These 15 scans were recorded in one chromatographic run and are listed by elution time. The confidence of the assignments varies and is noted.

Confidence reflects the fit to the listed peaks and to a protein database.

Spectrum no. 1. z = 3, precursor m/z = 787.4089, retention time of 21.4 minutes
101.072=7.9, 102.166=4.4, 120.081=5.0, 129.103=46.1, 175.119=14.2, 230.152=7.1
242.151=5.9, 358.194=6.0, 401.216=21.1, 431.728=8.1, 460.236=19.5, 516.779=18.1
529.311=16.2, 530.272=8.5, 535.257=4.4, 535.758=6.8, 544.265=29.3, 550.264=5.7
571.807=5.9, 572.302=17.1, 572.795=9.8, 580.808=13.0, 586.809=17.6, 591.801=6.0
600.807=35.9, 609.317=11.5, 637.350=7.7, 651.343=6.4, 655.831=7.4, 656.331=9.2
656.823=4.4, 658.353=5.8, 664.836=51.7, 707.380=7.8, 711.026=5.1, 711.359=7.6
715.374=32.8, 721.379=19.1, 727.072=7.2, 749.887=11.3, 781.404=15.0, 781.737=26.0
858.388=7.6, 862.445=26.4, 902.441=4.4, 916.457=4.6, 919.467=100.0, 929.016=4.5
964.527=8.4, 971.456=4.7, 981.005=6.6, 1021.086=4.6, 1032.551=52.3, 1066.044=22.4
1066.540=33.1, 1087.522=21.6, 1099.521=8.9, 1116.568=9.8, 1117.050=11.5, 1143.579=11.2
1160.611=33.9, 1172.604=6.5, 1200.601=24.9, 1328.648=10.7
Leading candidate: KTPERDGYS(-h2o)AIQLGFGEKPER
Confidence in the match: 75%
Other candidates: KTPERD(-h2o)GYSAIQLGFGEKPER, probability 5%
Observed mass: 2359.205 Da
Annotated peaks, assuming the first: 175.119: y1; 401.216: y3; 529.311: y4; 658.353: y5; 715.374: y6; 358.194: y6 2+; 862.445: y7; 431.728: y7 2+; 919.467: y8; 460.236: y8 2+; 1032.551: y9; 516.779: y9 2+; 1160.611: y10; 580.808: y10 2+; 637.350: y11 2+; 707.380: y13 2+; 1066.044: y19 2+; 711.026: y19 3+; 1116.568: y20 2+; 230.152: b2; 1087.522: b10; 544.265: b10 2+; 1200.601: b11; 600.807: b11 2+; 664.836: b12 2+; 721.379: b13 2+; 749.887: b14 2+; 916.457: b17 2+; 902.441: y8-NH3; 1143.579: y10-NH3; 571.807: y10-H2O 2+; 535.257: b10-H2O 2+; 591.801: b11-H2O 2+; 655.831: b12-H2O 2+; 1172.604: a11; 781.404: p-H2O 3+; 781.737: p-NH3 3+; 242.151: IQ internal; 101.072: imm Q; 120.081: imm F; 656.331: b12-H2O 2+ isotope; 711.359: y19 3+ isotope; 1066.540: y19 2+ isotope

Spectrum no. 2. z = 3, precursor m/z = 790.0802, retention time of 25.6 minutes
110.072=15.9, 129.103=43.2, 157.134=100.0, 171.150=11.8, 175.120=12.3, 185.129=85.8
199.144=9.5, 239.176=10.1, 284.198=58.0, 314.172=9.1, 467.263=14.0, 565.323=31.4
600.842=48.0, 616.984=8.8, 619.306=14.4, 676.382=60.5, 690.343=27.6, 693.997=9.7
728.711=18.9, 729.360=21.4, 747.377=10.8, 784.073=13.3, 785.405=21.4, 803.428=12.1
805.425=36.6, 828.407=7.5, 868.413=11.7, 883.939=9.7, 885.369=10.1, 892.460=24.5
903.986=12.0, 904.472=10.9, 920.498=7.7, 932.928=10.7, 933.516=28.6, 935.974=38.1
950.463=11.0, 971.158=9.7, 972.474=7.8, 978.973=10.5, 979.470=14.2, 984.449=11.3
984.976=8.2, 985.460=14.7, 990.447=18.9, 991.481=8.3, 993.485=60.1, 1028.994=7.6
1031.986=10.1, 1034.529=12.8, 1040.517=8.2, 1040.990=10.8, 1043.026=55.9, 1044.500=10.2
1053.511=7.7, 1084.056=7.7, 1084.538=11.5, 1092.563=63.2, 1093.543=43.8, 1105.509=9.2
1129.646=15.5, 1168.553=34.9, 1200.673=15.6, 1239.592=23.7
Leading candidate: AIVVDSPTTFDAPVKEPERFK + a sodium ion in place of a proton (+21.982 Da) (site open)
Confidence in the match: 90%
Other candidates: none close
Observed mass: 2367.219 Da
Annotated peaks: 676.382: y5; 805.425: y6; 933.516: y7; 467.263: y7 2+; 1129.646: y9; 565.323: y9 2+; 1200.673: y10; 600.842: y10 2+; 892.460: y15 2+; 935.974: y16 2+; 993.485: y17 2+; 1043.026: y18 2+; 1092.563: y19 2+; 728.711: y19 3+; 185.129: b2; 284.198: b3; 1168.553: b11; 1239.592: b12; 129.103: y1-H2O; 883.939: y15-NH3 2+; 984.976: y17-NH3 2+; 1084.056: y19-NH3 2+; 157.134: a2; 784.073: p-H2O 3+; 171.150: VV-CO internal; 199.144: VV internal; 314.172: VVD internal

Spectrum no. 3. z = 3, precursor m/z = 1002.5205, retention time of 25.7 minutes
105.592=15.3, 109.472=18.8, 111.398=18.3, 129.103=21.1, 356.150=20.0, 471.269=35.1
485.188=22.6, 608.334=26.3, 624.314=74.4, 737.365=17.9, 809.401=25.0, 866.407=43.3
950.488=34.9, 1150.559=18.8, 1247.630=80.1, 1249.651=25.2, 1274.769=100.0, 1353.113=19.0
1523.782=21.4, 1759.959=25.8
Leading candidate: LVLVDRPAPEALPEEEPAEAAAEHPAGAR
Confidence in the match: 40%
Other candidates: none close
Observed mass: 3004.540 Da
Annotated peaks: 471.269: y5; 608.334: y6; 737.365: y7; 950.488: y10; 1150.559: y12; 1247.630: y13; 624.314: y13 2+; 866.407: y17 2+; 1274.769: b12; 356.150: PEE internal; 485.188: PEEE internal

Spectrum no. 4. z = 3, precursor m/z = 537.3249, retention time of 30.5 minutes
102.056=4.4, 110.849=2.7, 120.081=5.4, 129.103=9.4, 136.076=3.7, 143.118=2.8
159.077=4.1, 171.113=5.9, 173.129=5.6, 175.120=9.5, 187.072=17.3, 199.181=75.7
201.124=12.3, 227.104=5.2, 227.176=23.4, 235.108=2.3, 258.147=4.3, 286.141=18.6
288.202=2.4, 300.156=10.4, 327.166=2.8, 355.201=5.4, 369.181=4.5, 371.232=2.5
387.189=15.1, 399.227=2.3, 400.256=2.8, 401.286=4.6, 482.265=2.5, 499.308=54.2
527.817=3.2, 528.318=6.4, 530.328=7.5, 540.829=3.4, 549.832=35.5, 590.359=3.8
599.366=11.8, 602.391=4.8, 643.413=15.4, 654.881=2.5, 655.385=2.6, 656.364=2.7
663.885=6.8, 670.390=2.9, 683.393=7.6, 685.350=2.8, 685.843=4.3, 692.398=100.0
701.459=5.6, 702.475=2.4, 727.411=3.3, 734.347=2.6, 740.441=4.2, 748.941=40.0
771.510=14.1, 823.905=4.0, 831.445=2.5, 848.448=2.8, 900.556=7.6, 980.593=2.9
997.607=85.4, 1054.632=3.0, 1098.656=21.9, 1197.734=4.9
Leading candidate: ILGEVTPEKLE(me)IVR
Confidence in the match: 40%
Other candidates: ILGEVTPEKLEIVR(me), probability 30%
Observed mass: 1608.953 Da
Annotated peaks, assuming the first: 175.120: y1; 530.328: y4; 643.413: y5; 771.510: y6; 900.556: y7; 997.607: y8; 499.308: y8 2+; 1098.656: y9; 549.832: y9 2+; 1197.734: y10; 599.366: y10 2+; 663.885: y11 2+; 692.398: y12 2+; 748.941: y13 2+; 227.176: b2; 590.359: y10-H2O 2+; 654.881: y11-H2O 2+; 683.393: y12-H2O 2+; 199.181: a2; 143.118: LG-CO internal; 159.077: GE-CO internal; 171.113: LG internal; 173.129: VT-CO internal; 187.072: GE internal; 201.124: VT internal; 227.104: PE internal; 258.147: EK internal; 286.141: GEV internal; 300.156: LGE internal; 355.201: PEK internal; 371.232: EKL internal; 387.189: GEVT internal; 399.227: LGEV internal; 102.056: imm E; 655.385: y11-H2O 2+ isotope

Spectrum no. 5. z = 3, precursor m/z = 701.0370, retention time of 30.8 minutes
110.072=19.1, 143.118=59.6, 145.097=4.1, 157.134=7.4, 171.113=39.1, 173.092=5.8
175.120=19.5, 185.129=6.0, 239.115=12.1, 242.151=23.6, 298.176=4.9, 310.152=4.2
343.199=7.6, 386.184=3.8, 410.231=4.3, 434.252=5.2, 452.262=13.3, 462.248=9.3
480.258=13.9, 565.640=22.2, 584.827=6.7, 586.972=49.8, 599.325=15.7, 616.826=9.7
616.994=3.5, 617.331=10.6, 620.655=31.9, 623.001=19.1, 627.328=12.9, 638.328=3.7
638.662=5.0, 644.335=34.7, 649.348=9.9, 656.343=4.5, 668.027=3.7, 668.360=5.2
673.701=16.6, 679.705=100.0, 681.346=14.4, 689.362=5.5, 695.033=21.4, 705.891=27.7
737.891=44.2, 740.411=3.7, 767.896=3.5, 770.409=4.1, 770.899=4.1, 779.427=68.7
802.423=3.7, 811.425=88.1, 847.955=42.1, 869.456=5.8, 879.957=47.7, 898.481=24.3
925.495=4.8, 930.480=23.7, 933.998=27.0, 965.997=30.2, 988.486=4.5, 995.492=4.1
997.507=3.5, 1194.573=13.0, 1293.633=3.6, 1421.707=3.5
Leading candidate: unidentified
Observed mass: 2100.089 Da

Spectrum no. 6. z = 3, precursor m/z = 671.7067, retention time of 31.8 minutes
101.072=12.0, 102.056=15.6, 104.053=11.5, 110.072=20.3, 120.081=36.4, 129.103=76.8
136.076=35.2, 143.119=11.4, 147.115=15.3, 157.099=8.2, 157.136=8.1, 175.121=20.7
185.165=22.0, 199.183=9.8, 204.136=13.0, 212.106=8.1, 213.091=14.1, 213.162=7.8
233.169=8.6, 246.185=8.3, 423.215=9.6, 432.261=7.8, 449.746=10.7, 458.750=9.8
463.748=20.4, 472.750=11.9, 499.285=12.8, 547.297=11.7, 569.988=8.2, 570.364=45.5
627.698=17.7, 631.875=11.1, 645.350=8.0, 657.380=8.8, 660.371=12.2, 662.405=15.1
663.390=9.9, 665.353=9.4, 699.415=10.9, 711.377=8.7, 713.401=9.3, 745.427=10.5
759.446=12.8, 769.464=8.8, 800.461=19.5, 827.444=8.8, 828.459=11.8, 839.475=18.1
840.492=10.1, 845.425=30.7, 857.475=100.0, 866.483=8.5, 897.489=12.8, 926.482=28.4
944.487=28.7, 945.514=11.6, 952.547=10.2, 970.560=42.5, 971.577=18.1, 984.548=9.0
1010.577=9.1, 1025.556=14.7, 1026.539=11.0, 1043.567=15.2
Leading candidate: W(ox)TNKVAEVVLGTEPNIVK
Confidence in the match: 70%
Other candidates: none close
Observed mass: 2012.098 Da
Annotated peaks: 147.115: y1; 246.185: y2; 570.364: y5; 699.415: y6; 800.461: y7; 857.475: y8; 970.560: y9; 645.350: b5; 845.425: b7; 423.215: b7 2+; 944.487: b8; 472.750: b8 2+; 1043.567: b9; 129.103: y1-H2O; 839.475: y8-H2O; 952.547: y9-H2O; 926.482: b8-H2O; 463.748: b8-H2O 2+; 1025.556: b9-H2O; 1026.539: b9-NH3; 185.165: VL-CO internal; 212.106: PN internal; 213.162: VL internal; 102.056: imm E

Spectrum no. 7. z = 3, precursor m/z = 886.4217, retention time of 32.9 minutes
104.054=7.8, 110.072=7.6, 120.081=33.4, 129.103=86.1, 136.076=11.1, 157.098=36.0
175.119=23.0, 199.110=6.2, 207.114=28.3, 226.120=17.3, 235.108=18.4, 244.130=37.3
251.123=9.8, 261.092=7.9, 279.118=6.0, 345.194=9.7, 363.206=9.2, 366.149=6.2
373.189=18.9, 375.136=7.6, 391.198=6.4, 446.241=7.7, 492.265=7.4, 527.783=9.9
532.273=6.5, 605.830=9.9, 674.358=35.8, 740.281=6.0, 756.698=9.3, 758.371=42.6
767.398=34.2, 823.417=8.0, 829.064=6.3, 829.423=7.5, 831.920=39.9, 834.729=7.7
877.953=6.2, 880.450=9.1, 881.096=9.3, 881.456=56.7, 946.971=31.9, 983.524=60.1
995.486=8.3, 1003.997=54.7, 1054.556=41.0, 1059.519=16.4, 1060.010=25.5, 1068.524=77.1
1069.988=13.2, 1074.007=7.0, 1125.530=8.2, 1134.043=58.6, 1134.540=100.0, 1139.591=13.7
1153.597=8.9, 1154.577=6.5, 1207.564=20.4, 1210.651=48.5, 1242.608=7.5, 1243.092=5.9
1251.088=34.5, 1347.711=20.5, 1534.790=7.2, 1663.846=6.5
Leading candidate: no peptide assigned
Observed mass: 2656.243 Da

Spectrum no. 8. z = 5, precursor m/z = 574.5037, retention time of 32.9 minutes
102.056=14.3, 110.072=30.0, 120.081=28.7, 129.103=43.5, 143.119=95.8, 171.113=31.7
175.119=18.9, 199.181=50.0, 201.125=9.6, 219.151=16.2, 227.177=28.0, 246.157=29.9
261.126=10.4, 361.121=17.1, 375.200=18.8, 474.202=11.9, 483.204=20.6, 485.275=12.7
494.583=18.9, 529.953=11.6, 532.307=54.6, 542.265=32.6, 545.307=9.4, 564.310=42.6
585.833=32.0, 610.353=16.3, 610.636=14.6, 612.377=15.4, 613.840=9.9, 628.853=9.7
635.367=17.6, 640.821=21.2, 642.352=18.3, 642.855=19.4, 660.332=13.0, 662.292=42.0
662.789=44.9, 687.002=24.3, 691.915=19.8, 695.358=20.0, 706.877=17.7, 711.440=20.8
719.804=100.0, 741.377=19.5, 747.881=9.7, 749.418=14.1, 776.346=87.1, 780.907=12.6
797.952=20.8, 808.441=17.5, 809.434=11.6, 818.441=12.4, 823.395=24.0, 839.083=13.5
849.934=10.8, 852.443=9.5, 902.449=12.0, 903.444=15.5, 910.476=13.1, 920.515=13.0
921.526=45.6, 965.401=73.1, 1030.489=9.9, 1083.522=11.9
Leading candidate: unidentified
Observed mass: 2867.482 Da

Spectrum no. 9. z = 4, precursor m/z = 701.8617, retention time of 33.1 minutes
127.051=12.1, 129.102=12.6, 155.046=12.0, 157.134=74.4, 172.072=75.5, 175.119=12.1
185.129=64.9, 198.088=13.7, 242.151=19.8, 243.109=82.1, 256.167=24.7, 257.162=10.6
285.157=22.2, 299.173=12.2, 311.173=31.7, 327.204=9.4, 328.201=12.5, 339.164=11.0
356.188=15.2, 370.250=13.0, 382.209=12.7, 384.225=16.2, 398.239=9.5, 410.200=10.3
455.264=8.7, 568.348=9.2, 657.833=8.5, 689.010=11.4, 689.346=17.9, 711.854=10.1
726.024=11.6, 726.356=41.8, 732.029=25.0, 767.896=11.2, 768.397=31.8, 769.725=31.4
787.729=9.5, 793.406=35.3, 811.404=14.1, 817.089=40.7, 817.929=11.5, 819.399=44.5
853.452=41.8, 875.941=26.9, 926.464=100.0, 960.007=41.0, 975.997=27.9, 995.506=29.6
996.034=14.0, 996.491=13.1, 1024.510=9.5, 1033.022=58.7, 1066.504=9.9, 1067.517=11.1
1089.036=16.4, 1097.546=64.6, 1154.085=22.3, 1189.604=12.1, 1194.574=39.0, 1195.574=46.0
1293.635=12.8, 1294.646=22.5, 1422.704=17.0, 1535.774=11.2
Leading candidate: GNALAALENVTLWHERDISHSSVER
Confidence in the match: 75%
Other candidates: none close
Observed mass: 2803.418 Da
Annotated peaks: 175.119: y1; 657.833: y11 2+; 726.356: y12 2+; 819.399: y13 2+; 875.941: y14 2+; 926.464: y15 2+; 975.997: y16 2+; 1033.022: y17 2+; 689.010: y17 3+; 1097.546: y18 2+; 732.029: y18 3+; 1154.085: y19 2+; 769.725: y19 3+; 1189.604: y20 2+; 793.406: y20 3+; 817.089: y21 3+; 172.072: b2; 243.109: b3; 1024.510: y17-NH3 2+; 1089.036: y18-NH3 2+; 155.046: b2-NH3; 339.164: b4-NH3; 410.200: b5-NH3; 157.134: AL-CO internal; 185.129: AL internal; 256.167: ALA internal; 299.173: NAL internal; 327.204: ALAA internal; 689.346: y17 3+ isotope

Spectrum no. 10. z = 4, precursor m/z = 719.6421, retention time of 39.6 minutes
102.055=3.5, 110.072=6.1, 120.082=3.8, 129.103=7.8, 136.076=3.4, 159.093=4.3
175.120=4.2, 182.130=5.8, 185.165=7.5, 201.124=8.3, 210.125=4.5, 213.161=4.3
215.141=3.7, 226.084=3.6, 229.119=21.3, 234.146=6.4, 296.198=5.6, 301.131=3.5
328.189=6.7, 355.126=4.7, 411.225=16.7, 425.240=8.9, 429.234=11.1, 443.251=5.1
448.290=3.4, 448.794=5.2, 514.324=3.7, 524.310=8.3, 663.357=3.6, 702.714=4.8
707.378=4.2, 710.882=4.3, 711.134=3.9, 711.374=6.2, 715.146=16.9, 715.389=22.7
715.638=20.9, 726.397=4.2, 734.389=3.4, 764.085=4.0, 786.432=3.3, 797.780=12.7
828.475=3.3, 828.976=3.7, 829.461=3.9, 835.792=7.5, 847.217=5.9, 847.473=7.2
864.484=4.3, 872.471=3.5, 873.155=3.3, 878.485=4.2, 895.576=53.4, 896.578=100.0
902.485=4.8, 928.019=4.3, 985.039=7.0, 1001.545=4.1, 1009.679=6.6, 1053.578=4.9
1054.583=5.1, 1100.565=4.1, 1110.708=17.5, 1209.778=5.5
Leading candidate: QNEITLAHNQALVGRVEQVLVE(me)GESK
Confidence in the match: 10%
Other candidates: QNEITLAHNQALVGRVEQVLVEGE(me)SK, probability 10%; QNEITLAHNQALVGRVE(me)QVLVEGESK, probability 5%
Observed mass: 2874.539 Da
Annotated peaks, assuming the first: 234.146: y2; 828.475: y15 2+; 928.019: y17 2+; 985.039: y18 2+; 1053.578: y19 2+; 702.714: y19 3+; 726.397: y20 3+; 764.085: y21 3+; 797.780: y22 3+; 878.485: y24 3+; 1001.545: b18 2+; 129.103: y1-H2O; 429.234: y8-NH3 2+; 226.084: b2-NH3; 355.126: b3-NH3; 864.484: b16-NH3 2+; 715.146: p-H2O 4+; 715.389: p-NH3 4+; 102.055: imm E; 110.072: imm H; 715.638: p-NH3 4+ isotope; 828.976: y15 2+ isotope

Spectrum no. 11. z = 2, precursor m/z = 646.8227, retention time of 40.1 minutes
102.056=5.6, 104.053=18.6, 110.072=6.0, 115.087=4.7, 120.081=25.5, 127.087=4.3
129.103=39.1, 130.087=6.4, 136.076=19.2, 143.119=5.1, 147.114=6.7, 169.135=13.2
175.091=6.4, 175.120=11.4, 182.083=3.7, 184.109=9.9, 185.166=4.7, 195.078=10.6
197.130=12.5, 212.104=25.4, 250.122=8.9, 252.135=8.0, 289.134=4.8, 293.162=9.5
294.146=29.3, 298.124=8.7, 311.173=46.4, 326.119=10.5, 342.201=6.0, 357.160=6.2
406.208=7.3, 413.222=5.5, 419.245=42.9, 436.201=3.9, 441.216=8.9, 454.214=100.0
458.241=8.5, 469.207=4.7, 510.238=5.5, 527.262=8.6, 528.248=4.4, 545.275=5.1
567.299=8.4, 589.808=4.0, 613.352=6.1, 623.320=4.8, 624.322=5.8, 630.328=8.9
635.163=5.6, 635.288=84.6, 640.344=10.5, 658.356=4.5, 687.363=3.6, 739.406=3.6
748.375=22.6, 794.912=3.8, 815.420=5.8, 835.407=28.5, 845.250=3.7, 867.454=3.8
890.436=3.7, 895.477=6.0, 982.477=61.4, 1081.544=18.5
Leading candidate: NPVFSLPD(-h2o)MKY
Confidence in the match: 85%
Other candidates: none close
Modifications: dehydration on D8
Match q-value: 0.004
Observed mass: 1291.631 Da
Annotated peaks: 182.083: y1; 441.216: y3; 635.288: y5; 748.375: y6; 835.407: y7; 982.477: y8; 1081.544: y9; 589.808: y10 2+; 212.104: b2; 311.173: b3; 458.241: b4; 545.275: b5; 658.356: b6; 195.078: b2-NH3; 293.162: b3-H2O; 294.146: b3-NH3; 527.262: b5-H2O; 528.248: b5-NH3; 640.344: b6-H2O; 184.109: a2; 169.135: PV-CO internal; 197.130: PV internal; 326.119: PD(-h2o)M internal; 357.160: D(-h2o)MK internal; 454.214: PD(-h2o)MK internal; 104.053: imm M; 120.081: imm F; 136.076: imm Y

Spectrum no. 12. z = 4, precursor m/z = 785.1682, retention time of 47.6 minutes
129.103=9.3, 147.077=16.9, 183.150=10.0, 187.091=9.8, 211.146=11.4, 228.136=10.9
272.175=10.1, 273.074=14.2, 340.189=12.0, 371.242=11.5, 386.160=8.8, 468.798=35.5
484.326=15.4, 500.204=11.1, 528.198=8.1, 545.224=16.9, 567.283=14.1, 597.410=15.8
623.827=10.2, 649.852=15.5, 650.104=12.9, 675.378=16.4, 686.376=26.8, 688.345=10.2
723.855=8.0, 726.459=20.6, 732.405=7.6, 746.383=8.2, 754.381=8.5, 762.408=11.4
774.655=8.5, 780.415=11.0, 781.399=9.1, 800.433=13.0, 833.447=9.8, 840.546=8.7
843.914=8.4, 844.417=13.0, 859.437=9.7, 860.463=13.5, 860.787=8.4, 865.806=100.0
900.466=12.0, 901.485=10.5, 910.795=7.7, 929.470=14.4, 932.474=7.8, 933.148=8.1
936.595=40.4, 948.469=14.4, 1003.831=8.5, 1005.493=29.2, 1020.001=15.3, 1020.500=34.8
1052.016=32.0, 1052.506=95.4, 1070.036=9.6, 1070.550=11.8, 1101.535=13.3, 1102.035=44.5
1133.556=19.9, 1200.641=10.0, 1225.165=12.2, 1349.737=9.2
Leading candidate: GAERVDDD(me)AVLM(ox)REVLGMDVPLELIVPR
Confidence in the match: 10%
Other candidates: GAERVD(me)DDAVLM(ox)REVLGMDVPLELIVPR, probability 10%; GAERVDD(me)DAVLM(ox)REVLGMDVPLELIVPR, probability 10%
Observed mass: 3136.644 Da
Annotated peaks, assuming the first: 272.175: y2; 371.242: y3; 484.326: y4; 597.410: y5; 726.459: y6; 936.595: y8; 468.798: y8 2+; 732.405: y19 3+; 843.914: b15 2+; 900.466: b16 2+; 1052.016: b19 2+; 1101.535: b20 2+; 340.189: PLE internal; 844.417: b15 2+ isotope

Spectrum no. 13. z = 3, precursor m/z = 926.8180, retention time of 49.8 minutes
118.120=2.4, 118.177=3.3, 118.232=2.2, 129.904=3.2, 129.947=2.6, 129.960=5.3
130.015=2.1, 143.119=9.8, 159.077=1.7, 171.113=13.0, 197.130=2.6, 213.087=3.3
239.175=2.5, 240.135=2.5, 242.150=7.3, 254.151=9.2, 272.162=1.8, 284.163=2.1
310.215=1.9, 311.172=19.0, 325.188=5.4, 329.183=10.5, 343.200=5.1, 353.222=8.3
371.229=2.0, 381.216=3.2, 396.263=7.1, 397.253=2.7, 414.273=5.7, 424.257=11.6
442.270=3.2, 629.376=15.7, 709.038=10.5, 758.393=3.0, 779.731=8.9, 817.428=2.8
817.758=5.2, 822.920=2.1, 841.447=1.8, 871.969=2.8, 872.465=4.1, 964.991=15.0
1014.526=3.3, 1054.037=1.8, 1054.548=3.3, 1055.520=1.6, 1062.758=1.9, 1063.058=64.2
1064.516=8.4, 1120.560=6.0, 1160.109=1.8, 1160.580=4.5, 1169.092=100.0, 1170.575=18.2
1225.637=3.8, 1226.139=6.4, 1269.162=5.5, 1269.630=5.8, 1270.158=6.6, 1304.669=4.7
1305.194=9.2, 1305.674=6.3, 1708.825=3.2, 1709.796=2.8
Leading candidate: AVASLPDPVGEVESMWLRPN(deam)GLQVGR
Confidence in the match: 90%
Other candidates: none close
Modifications: deamidation on N20
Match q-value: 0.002
Observed mass: 2777.432 Da
Annotated peaks: 629.376: y6; 841.447: y8; 871.969: y15 2+; 964.991: y17 2+; 1014.526: y18 2+; 1063.058: y19 2+; 1120.560: y20 2+; 1169.092: y21 2+; 1225.637: y22 2+; 1269.162: y23 2+; 1304.669: y24 2+; 171.113: b2; 242.150: b3; 329.183: b4; 442.270: b5; 1160.580: b22 2+; 1054.037: y19-H2O 2+; 1054.548: y19-NH3 2+; 311.172: b4-H2O; 424.257: b5-H2O; 143.119: a2; 414.273: a5; 159.077: AS internal; 197.130: PV internal; 213.087: PD internal; 254.151: PVG internal; 272.162: ASL internal; 371.229: VASL internal; 872.465: y15 2+ isotope; 1226.139: y22 2+ isotope

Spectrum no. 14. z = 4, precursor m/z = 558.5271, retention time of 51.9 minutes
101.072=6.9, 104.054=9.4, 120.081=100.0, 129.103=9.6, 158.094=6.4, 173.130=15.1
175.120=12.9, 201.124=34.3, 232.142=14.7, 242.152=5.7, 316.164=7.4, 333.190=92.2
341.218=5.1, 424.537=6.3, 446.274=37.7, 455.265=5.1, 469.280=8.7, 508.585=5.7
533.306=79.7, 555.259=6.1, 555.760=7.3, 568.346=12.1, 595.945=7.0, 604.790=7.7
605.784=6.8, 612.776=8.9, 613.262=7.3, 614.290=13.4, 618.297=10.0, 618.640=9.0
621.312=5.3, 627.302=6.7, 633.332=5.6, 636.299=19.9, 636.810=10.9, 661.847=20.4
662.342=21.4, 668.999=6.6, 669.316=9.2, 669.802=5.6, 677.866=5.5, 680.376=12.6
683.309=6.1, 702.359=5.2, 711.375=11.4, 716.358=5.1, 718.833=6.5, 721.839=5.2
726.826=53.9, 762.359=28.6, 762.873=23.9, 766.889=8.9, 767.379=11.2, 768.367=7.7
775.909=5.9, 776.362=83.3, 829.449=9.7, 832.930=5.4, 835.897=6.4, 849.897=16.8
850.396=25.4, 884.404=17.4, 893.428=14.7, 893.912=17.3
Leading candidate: DIDKPFLMPIEDVFSITGR with a potassium ion in place of a proton (+37.956 Da); the site is not settled
Confidence in the match: 90%
Other candidates: none close
Observed mass: 2230.079 Da
Annotated peaks: 175.120: y1; 232.142: y2; 333.190: y3; 446.274: y4; 533.306: y5; 680.376: y6; 636.299: y11 2+; 716.358: b6; 829.449: b7; 669.316: b11 2+; 726.826: b12 2+; 776.362: b13 2+; 849.897: b14 2+; 893.428: b15 2+; 158.094: y1-NH3; 316.164: y3-NH3; 627.302: y11-H2O 2+; 884.404: b15-H2O 2+; 201.124: a2; 104.054: imm M; 120.081: imm F; 850.396: b14 2+ isotope

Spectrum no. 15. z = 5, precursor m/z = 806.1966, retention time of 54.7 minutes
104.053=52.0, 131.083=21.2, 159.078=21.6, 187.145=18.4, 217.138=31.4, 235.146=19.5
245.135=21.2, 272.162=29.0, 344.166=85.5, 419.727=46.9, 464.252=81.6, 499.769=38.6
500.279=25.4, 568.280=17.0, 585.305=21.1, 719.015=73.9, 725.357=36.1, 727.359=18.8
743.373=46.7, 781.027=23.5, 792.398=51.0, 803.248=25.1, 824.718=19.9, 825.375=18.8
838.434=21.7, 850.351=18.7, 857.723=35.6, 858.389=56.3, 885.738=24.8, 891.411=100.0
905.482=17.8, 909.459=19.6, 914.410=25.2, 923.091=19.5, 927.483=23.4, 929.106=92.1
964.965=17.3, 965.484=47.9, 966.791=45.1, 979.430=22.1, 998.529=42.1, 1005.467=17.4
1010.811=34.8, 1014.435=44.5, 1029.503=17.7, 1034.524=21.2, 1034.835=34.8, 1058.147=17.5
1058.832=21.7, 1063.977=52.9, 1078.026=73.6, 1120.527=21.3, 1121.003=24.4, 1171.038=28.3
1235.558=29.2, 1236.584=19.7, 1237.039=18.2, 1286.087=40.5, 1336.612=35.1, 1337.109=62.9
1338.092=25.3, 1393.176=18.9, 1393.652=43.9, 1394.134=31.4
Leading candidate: SALQNAASIAAMILTTETLVAEKPEKEKDTGMGGGMPPM with a potassium ion in place of a proton (+37.956 Da) (unlocalised)
Confidence in the match: 40%
Other candidates: none close
Observed mass: 4025.947 Da
Annotated peaks: 344.166: y3; 850.351: y16 2+; 914.410: y17 2+; 1014.435: y19 2+; 1063.977: y20 2+; 1120.527: y21 2+; 1171.038: y22 2+; 781.027: y22 3+; 1235.558: y23 2+; 1286.087: y24 2+; 857.723: y24 3+; 1336.612: y25 2+; 891.411: y25 3+; 1393.176: y26 2+; 929.106: y26 3+; 966.791: y27 3+; 159.078: b2; 272.162: b3; 585.305: b6; 743.373: b8; 927.483: b10; 998.529: b11; 568.280: b6-NH3; 725.357: b8-H2O; 838.434: b9-H2O; 131.083: a2; 217.138: MI-CO internal; 245.135: MI internal; 104.053: imm M; 1337.109: y25 2+ isotope

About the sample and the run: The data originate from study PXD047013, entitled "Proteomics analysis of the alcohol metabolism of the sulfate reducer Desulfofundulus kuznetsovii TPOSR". Organism: Desulfofundulus sp. TPOSR. Sample conditions: strain: TPOSR (DSM 110707); genome: GCF_011393055.1; material: cells; treatment: lactate (20 mM) as electron donor; time: mid-exponential phase. The sample was digested using trypsin. Instrument and fragmentation method: Orbitrap Exploris 480, HCD.